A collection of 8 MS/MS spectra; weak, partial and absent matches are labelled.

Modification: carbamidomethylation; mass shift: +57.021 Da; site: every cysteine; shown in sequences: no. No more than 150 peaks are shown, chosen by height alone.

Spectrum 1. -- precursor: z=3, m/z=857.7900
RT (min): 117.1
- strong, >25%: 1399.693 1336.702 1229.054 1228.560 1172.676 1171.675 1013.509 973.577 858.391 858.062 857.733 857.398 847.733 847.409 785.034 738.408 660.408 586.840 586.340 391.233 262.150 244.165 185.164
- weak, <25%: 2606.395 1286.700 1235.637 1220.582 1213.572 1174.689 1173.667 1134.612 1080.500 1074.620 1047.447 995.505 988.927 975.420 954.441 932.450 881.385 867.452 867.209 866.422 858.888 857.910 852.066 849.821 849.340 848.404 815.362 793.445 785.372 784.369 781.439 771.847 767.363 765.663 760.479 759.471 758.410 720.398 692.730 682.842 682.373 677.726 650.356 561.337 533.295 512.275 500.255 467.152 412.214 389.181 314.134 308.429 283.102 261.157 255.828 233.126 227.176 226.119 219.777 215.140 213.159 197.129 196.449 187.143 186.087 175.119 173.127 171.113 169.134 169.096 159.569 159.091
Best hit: EGNKPVLFQGNTN(deam)PTDVVVAVFPK
Chance of being right: 65%
Alternative assignments: EGNKPVLFQGNTNPTDVVVAVFPK picked at isotope +1 (15%); other (20%)
The extra dalton could be deamidation or an isotope peak.
Assigned peaks, assuming the first:
244.165: y(2)
283.102: b(3)-H2O
314.134: internal TN(deam)P
391.233: y(3)
512.275: internal PTDVV
561.337: y(5)
586.340: y(11)²⁺
586.840: y(11)²⁺ isotope
660.408: y(6)
720.398: b(7)-H2O
738.408: b(7)
759.471: y(7)
760.479: y(7) isotope
973.577: y(9)
1074.620: y(10)
1171.675: y(11)
1172.676: y(11) isotope
1286.700: y(12)

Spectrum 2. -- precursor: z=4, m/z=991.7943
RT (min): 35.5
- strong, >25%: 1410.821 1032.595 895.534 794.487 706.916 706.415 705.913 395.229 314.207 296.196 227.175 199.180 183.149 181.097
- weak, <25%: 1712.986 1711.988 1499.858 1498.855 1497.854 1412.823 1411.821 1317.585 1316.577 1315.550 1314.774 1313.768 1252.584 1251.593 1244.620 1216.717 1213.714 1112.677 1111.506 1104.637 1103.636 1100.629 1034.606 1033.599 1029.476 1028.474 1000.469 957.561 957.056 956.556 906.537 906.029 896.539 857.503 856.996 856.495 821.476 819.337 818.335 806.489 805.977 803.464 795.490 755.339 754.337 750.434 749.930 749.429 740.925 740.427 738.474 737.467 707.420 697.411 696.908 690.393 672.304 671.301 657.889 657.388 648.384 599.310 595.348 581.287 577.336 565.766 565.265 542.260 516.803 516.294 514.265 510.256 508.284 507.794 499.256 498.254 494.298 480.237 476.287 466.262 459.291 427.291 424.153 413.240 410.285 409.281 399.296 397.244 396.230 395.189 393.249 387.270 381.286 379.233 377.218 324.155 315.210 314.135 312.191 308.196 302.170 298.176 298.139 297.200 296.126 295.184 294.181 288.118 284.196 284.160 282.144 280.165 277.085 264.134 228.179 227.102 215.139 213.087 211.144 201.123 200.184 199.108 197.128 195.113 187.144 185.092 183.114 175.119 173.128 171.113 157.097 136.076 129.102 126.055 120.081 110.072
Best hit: LLSLPPEAFEM(ox)PLTADPTLTVTISPPLAHTGPGPVLVR
Chance of being right: 99%
Assigned peaks:
110.072: imm H
120.081: imm F
157.097: internal SP-CO
171.113: internal PT-CO
173.128: internal LS-CO
175.119: y(1)
181.097: internal PT-H2O
183.114: internal LS-H2O
183.149: internal LP-CO
185.092: internal SP
187.144: internal LT-CO
195.113: internal PP
197.128: internal PV
199.108: internal PT
199.180: a(2)
200.184: a(2) isotope
201.123: internal LS
211.144: internal LP
213.087: internal DP
215.139: internal LT
227.102: internal PE
227.175: b(2)
228.179: b(2) isotope
264.134: internal SPP-H2O
277.085: internal EM(ox)
280.165: internal SLP-H2O
282.144: internal SPP
284.160: internal TVT-H2O
288.118: internal TAD
294.181: internal PLT-H2O
295.184: internal PLT-H2O isotope
296.126: internal DPT-H2O
296.196: b(3)-H2O
297.200: b(3)-H2O isotope
298.139: internal PEA
298.176: internal SLP
302.170: internal TVT
308.196: internal LPP
312.191: internal PLT
314.135: internal DPT
314.207: b(3)
315.210: b(3) isotope
324.155: internal PPE
379.233: internal PPLA
387.270: y(3)
395.189: internal PPEA
395.229: internal SLPP
396.230: internal SLPP isotope
399.296: a(4)
409.281: b(4)-H2O
410.285: b(4)-H2O isotope
413.240: internal PTLT
424.153: internal FEM(ox)
427.291: b(4)
498.254: internal PLTAD
499.256: internal PLTAD isotope
507.794: y(10)-H2O²⁺
508.284: y(10)-NH3²⁺
516.294: internal PPLAH
516.803: y(10)²⁺
542.260: internal PPEAF
648.384: y(13)-H2O²⁺
657.388: y(13)²⁺
657.889: y(13)²⁺ isotope
671.301: internal PPEAFE
672.304: internal PPEAFE isotope
696.908: y(14)-H2O²⁺
697.411: y(14)-H2O²⁺ isotope
705.913: y(14)²⁺
706.415: y(14)²⁺ isotope
706.916: y(14)²⁺ 2nd isotope
707.420: y(14)²⁺ 3rd isotope
737.467: y(7)
738.474: y(7) isotope
740.427: y(15)-H2O²⁺
740.925: y(15)-H2O²⁺ isotope
749.429: y(15)²⁺
749.930: y(15)²⁺ isotope
750.434: y(15)²⁺ 2nd isotope
794.487: y(8)
795.490: y(8) isotope
803.464: b(8)-H2O
805.977: y(16)²⁺
821.476: b(8)
856.495: y(17)²⁺
856.996: y(17)²⁺ isotope
857.503: y(17)²⁺ 2nd isotope
895.534: y(9)
896.539: y(9) isotope
906.029: y(18)²⁺
906.537: y(18)²⁺ isotope
956.556: y(19)²⁺
957.056: y(19)²⁺ isotope
957.561: y(19)²⁺ 2nd isotope
1032.595: y(10)
1033.599: y(10) isotope
1034.606: y(10) 2nd isotope
1103.636: y(11)
1104.637: y(11) isotope
1216.717: y(12)
1244.620: b(11)
1313.768: y(13)
1314.774: y(13) isotope
1410.821: y(14)
1411.821: y(14) isotope
1412.823: y(14) 2nd isotope
1497.854: y(15)
1498.855: y(15) isotope
1499.858: y(15) 2nd isotope
1711.988: y(17)
1712.986: y(17) isotope

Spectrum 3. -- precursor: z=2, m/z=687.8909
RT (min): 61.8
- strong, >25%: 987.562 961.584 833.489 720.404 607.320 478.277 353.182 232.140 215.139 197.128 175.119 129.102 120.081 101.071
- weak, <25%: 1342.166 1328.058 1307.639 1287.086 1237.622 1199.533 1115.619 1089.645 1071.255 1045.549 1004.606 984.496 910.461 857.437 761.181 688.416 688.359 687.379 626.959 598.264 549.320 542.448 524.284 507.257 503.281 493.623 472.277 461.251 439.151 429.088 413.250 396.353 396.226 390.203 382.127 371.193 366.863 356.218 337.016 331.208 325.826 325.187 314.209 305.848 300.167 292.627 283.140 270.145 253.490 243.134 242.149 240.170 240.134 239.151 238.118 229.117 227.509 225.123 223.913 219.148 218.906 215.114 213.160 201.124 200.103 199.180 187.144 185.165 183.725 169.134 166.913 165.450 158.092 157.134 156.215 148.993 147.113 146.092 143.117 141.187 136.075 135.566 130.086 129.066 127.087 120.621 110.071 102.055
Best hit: EIQK(carb)ILEFVGR
Chance of being right: 99%
Assigned peaks:
101.071: imm Q
102.055: a(1)
120.081: imm F
158.092: y(1)-NH3
175.119: y(1)
215.114: y(2)-NH3
215.139: a(2)
225.123: b(2)-H2O
232.140: y(2)
242.149: internal IQ
243.134: b(2)
300.167: internal QK(carb)
331.208: y(3)
353.182: b(3)-H2O
356.218: internal ILE
371.193: b(3)
390.203: internal LEF
413.250: internal IQK(carb)
461.251: y(4)-NH3
478.277: y(4)
524.284: b(4)-H2O
607.320: y(5)
720.404: y(6)
833.489: y(7)
987.562: y(8)-NH3
1115.619: y(9)-NH3

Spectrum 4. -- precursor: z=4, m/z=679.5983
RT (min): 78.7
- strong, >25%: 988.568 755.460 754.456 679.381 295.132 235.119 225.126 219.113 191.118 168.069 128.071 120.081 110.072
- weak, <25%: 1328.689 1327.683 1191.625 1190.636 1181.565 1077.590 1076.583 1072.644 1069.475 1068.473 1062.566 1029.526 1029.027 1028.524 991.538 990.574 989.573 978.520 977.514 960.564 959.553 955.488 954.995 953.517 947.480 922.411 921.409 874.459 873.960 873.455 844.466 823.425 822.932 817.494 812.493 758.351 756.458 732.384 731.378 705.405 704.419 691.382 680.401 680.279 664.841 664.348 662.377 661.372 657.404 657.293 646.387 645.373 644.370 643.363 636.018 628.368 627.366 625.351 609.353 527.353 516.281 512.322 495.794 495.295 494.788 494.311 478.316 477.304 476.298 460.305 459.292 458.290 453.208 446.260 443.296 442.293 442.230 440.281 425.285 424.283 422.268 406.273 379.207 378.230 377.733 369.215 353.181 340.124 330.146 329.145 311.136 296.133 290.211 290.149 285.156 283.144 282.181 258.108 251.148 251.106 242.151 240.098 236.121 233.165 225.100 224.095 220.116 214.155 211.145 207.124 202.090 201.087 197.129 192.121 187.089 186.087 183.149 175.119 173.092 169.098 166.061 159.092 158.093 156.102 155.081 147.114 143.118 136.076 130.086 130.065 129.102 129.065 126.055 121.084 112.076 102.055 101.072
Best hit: AFAEQIFYTGFIHSDPHPGNVLVR
Chance of being right: 99%
Assigned peaks:
101.072: imm Q
102.055: imm E
110.072: imm H
120.081: imm F
121.084: imm F isotope
136.076: imm Y
158.093: y(1)-NH3
175.119: y(1)
191.118: a(2)
192.121: a(2) isotope
219.113: b(2)
220.116: b(2) isotope
290.149: b(3)
311.136: internal AEQ-H2O
329.145: internal AEQ
330.146: internal AEQ isotope
340.124: internal HSD
369.215: y(7)-NH3²⁺
377.733: y(7)²⁺
442.230: internal AEQI
446.260: y(8)²⁺
453.208: internal IHSD
494.788: y(9)²⁺
657.404: y(6)
664.348: y(12)²⁺
754.456: y(7)
755.460: y(7) isotope
756.458: y(7) 2nd isotope
822.932: y(15)²⁺
873.455: y(16)²⁺
873.960: y(16)²⁺ isotope
874.459: y(16)²⁺ 2nd isotope
954.995: y(17)²⁺
988.568: y(9)
989.573: y(9) isotope
990.574: y(9) 2nd isotope
1028.524: y(18)²⁺
1029.027: y(18)²⁺ isotope
1029.526: y(18)²⁺ 2nd isotope
1190.636: y(11)
1327.683: y(12)
1328.689: y(12) isotope

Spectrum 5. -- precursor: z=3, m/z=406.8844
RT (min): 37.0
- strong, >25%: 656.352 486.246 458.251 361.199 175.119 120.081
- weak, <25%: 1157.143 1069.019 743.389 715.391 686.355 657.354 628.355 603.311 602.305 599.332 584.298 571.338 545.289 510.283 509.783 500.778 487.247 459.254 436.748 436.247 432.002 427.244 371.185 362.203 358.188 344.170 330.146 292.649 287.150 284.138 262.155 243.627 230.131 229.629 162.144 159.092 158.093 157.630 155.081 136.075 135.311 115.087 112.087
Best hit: EAFRLGSPWR
Chance of being right: 99%
Assigned peaks:
112.087: imm R-NH3
120.081: imm F
158.093: y(1)-NH3
159.092: imm W
175.119: y(1)
229.629: y(3)²⁺
230.131: y(3)²⁺ isotope
243.627: b(4)-H2O²⁺
284.138: internal PW
292.649: y(5)-H2O²⁺
330.146: b(3)-H2O
344.170: y(2)-NH3
361.199: y(2)
362.203: y(2) isotope
427.244: y(7)-H2O²⁺
436.247: y(7)²⁺
436.748: y(7)²⁺ isotope
458.251: y(3)
459.254: y(3) isotope
486.246: b(4)-H2O
487.247: b(4)-H2O isotope
500.778: y(8)-H2O²⁺
509.783: y(8)²⁺
510.283: y(8)²⁺ isotope
545.289: y(4)
584.298: y(5)-H2O
599.332: b(5)-H2O
602.305: y(5)
603.311: y(5) isotope
656.352: b(6)-H2O
657.354: b(6)-H2O isotope
715.391: y(6)
743.389: b(7)-H2O

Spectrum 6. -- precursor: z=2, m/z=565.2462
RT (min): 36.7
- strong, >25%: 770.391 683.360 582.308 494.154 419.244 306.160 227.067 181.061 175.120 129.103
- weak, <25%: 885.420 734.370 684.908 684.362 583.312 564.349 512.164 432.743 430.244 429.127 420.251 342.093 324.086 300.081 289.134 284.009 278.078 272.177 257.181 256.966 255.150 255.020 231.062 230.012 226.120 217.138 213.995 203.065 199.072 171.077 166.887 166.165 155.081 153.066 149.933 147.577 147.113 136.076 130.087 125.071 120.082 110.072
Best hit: EDN(deam)STYIMR
Chance of being right: 99%
Assigned peaks:
136.076: imm Y
175.120: y(1)
203.065: internal N(deam)S
227.067: b(2)-H2O
231.062: internal DN(deam)
289.134: y(2)-NH3
306.160: y(2)
342.093: b(3)-H2O
419.244: y(3)
420.251: y(3) isotope
429.127: b(4)-H2O
582.308: y(4)
583.312: y(4) isotope
683.360: y(5)
684.362: y(5) isotope
770.391: y(6)
885.420: y(7)

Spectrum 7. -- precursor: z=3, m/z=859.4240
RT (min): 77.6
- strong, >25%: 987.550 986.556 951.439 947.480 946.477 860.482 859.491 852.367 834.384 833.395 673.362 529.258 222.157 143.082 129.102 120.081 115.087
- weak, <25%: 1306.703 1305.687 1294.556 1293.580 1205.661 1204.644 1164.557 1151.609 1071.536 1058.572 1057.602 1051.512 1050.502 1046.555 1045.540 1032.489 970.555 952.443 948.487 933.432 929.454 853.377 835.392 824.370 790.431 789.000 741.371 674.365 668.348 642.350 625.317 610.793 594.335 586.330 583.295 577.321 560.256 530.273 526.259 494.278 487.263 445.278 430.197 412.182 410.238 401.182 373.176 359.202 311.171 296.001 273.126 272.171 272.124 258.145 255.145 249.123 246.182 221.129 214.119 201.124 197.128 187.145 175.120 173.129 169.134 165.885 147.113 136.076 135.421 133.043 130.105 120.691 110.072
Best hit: (ac)-QLADGSMDVVVCTLVLCSVQSPR
Chance of being right: 90%
Assigned peaks:
133.043: imm C(cam)
143.082: a(1)
175.120: y(1)
255.145: y(2)-NH3
272.171: y(2)
359.202: y(3)
487.263: y(4)
586.330: y(5)
673.362: y(6)
674.365: y(6) isotope
833.395: y(7)
929.454: y(8)-NH3
946.477: y(8)
947.480: y(8) isotope
948.487: y(8) 2nd isotope
1045.540: y(9)

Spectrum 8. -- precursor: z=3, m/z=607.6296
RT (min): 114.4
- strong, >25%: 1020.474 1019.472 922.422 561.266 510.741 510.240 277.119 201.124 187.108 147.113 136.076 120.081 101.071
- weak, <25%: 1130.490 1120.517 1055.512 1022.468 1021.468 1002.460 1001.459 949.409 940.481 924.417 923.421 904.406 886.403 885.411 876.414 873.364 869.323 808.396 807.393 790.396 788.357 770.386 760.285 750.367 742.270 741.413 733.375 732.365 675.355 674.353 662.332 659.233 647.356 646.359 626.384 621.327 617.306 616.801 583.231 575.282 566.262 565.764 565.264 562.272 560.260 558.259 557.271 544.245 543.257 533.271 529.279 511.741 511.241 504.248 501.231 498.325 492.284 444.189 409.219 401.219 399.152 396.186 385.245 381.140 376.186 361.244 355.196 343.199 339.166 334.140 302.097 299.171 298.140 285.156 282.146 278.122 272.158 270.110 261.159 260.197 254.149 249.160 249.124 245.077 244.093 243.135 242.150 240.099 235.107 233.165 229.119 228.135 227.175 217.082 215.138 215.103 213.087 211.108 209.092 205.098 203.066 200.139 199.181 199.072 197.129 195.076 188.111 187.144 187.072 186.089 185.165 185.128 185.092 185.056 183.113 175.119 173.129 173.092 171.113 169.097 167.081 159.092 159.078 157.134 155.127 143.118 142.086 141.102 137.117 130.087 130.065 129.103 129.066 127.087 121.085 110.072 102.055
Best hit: FEVQGLQPN(deam)GEEMTLK
Chance of being right: 99%
Assigned peaks:
101.071: imm Q
102.055: imm E
120.081: imm F
121.085: imm F isotope
129.103: y(1)-H2O
130.087: y(1)-NH3
143.118: internal GL-CO
147.113: y(1)
159.078: internal GE-CO
171.113: internal GL
185.092: internal PN(deam)-CO
186.089: internal QG
187.072: internal GE
187.144: internal TL-CO
197.129: internal TL-H2O
200.139: internal VQ-CO
201.124: internal EV-CO
211.108: internal EV-H2O
213.087: internal PN(deam)
215.138: internal TL
228.135: internal VQ
229.119: internal EV
242.150: internal LQ
249.124: a(2)
260.197: y(2)
270.110: internal PN(deam)G
277.119: b(2)
278.122: b(2) isotope
285.156: internal VQG
299.171: internal QGL
302.097: internal N(deam)GE
361.244: y(3)
376.186: b(3)
399.152: internal PN(deam)GE
492.284: y(4)
501.231: y(9)-H2O²⁺
504.248: b(4)
510.240: y(9)²⁺
510.741: y(9)²⁺ isotope
511.241: y(9)²⁺ 2nd isotope
511.741: y(9)²⁺ 3rd isotope
533.271: a(5)
543.257: b(5)-H2O
544.245: b(5)-NH3
561.266: b(5)
562.272: b(5) isotope
565.264: y(10)-H2O²⁺
565.764: y(10)-H2O²⁺ isotope
566.262: y(10)-H2O²⁺ 2nd isotope
621.327: y(5)
646.359: a(6)
659.233: internal PN(deam)GEEM
674.353: b(6)
675.355: b(6) isotope
732.365: y(6)-H2O
733.375: y(6)-H2O isotope
750.367: y(6)
807.393: y(7)
808.396: y(7) isotope
904.406: y(8)-H2O
922.422: y(8)
923.421: y(8) isotope
924.417: y(8) 2nd isotope
1001.459: y(9)-H2O
1002.460: y(9)-H2O isotope
1019.472: y(9)
1020.474: y(9) isotope
1021.468: y(9) 2nd isotope
1022.468: y(9) 3rd isotope
1130.490: y(10)-NH3

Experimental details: The sample derives from Homo sapiens. The digestion used trypsin. Peptides were fragmented with HCD.